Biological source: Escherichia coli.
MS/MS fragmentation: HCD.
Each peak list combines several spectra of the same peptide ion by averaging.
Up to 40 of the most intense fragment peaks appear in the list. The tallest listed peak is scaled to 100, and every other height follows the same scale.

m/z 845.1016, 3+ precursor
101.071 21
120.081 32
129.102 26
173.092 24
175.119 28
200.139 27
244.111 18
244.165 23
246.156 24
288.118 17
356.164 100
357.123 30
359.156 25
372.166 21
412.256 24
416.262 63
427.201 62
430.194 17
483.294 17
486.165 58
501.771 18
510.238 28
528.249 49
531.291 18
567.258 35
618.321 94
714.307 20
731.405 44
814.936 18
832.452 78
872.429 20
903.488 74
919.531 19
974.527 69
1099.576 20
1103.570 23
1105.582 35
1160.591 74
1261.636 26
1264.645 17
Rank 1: LQVAAGM(ox)ANPSPPVGPALGQQGVNIM
Conf.: 0.60
Runners-up: nothing close
Matched peaks:
- immonium Q, 101.071
- b4, 412.256
- b5, 483.294
- b9, 872.429